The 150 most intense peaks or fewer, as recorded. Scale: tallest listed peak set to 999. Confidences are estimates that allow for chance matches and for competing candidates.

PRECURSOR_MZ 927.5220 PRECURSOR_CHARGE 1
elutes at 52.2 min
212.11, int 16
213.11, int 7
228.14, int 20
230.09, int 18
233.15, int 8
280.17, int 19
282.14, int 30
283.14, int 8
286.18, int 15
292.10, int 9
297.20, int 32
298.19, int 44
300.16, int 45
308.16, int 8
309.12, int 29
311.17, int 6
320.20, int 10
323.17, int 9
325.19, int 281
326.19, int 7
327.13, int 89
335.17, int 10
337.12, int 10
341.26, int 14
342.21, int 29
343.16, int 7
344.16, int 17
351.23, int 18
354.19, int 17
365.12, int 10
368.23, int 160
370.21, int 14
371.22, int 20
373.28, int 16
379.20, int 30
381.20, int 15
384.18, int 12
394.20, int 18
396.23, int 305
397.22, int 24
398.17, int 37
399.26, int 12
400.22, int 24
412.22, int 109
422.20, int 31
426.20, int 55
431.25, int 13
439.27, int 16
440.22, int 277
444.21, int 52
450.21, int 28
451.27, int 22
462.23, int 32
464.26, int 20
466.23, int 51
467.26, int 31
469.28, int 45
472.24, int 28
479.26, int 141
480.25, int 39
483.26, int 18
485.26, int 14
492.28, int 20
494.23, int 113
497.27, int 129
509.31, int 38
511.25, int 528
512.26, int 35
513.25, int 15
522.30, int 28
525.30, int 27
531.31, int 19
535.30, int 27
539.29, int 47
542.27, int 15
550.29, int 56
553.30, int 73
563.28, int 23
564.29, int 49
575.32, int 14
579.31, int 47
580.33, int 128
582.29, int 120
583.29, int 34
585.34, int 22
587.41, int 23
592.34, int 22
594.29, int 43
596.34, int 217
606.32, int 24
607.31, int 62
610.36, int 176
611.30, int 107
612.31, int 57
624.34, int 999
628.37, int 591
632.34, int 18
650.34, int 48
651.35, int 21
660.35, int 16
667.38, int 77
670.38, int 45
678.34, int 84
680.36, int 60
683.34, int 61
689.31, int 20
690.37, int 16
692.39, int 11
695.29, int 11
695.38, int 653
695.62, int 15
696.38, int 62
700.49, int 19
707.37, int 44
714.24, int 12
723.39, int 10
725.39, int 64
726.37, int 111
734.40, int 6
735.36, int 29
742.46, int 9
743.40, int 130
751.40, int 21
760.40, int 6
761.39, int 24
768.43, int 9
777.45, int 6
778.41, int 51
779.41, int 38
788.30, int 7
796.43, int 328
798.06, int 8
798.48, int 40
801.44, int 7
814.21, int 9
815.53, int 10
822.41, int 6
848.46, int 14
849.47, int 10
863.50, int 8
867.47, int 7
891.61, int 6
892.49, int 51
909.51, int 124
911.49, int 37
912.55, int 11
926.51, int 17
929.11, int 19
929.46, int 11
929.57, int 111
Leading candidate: ALDPNIATL
Est. probability: 99%
Lower-ranked matches: none
Modifications: none
Molecular formula: C41H70N10O14
Calculated mass: 926.5073 Da
Mass error: +8.0 ppm
Matched intensity: 63%
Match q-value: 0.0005
Fragment annotation:
212.11: PN internal
228.14: NI internal
233.15: y_2+
286.18: y_3-H2O+
300.16: b_3+
325.19: PNI internal
327.13: DPN internal
379.20: b_4-H2O+
396.23: PNIA internal
397.22: PNIA internal 13C
399.26: y_4-H2O+
400.22: NIAT internal
440.22: LDPN internal
483.26: a_5+
494.23: b_5-NH3+
497.27: PNIAT internal
511.25: b_5+
512.26: b_5+ 13C
513.25: b_5+ 13C2
531.31: y_5+
596.34: a_6+
606.32: b_6-H2O+
607.31: b_6-NH3+
610.36: y_6-H2O+
624.34: b_6+
628.37: y_6+
667.38: a_7+
678.34: b_7-NH3+
695.38: b_7+
696.38: b_7+ 13C
726.37: y_7-NH3+
743.40: y_7+
768.43: a_8+
778.41: b_8-H2O+
779.41: b_8-H2O+ 13C
796.43: b_8+
909.51: prec-H2O+

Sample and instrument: Source species: Homo sapiens. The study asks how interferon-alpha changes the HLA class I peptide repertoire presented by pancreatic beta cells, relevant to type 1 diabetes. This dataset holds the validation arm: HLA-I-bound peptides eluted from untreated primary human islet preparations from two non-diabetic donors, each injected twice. The samples were not digested with a protease. Acquisition instrument: timsTOF SCP.